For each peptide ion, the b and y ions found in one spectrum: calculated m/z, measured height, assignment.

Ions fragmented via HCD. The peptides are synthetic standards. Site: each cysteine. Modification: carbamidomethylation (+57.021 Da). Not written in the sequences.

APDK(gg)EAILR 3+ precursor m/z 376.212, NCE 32
169.097/10 (b2)
175.119/53 (y1)
201.147/4 (y3++)
284.124/7 (b3)
288.203/100 (y2)
401.287/65 (y3)
422.256/2 (y6++)
472.324/77 (y4)
526.262/2 (b4)
528.296/5 (y8++)
601.367/50 (y5)
655.305/7 (b5)
726.342/4 (b6)
843.505/6 (y6)
958.532/13 (y7)

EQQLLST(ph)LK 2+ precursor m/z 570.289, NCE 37
147.113/86 (y1)
258.108/53 (b2)
260.197/93 (y2)
386.167/32 (b3)
528.243/41 (y4)
641.327/100 (y5)
754.411/53 (y6)

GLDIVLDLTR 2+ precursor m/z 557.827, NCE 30
171.113/26 (b2)
175.119/4 (y1)
276.167/5 (y2)
286.140/73 (b3)
389.251/18 (y3)
399.224/20 (b4)
498.292/9 (b5)
504.278/32 (y4)
529.316/2 (y9++)
617.362/85 (y5)
716.430/100 (y6)
726.403/1 (b7)
829.514/23 (y7)
944.541/43 (y8)

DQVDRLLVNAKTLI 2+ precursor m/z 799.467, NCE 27
244.093/27 (b2)
343.161/5 (b3)
420.732/1 (b7++)
458.188/4 (b4)
470.267/2 (b8++)
527.288/1 (b9++)
545.366/7 (y5)
570.877/12 (y10++)
614.289/9 (b5)
659.409/16 (y6)
677.924/4 (y12++)
727.373/22 (b6)
733.920/1 (b13++)
741.954/26 (y13++)
758.477/5 (y7)
840.457/73 (b7)
871.561/1 (y8)
939.526/100 (b8)
1053.569/51 (b9)
1140.746/2 (y10)

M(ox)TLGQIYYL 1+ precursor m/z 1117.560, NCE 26
249.090/26 (b2)
295.165/4 (y2)
362.174/18 (b3)
419.196/13 (b4)
458.229/5 (y3)
547.254/73 (b5)
660.339/100 (b6)
699.371/5 (y5)
756.393/6 (y6)
823.402/49 (b7)
869.477/9 (y7)
986.465/38 (b8)

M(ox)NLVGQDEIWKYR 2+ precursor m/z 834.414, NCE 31
175.119/9 (y1)
262.086/50 (b2)
338.182/14 (y2)
375.170/66 (b3)
466.277/10 (y3)
474.238/9 (b4)
597.799/7 (y9++)
647.333/5 (y10++)
652.357/17 (y4)
703.875/7 (y11++)
760.896/3 (y12++)
765.441/7 (y5)
894.483/12 (y6)
1009.510/16 (y7)
1137.569/12 (y8)
1194.590/100 (y9)
1293.659/45 (y10)
1406.743/10 (y11)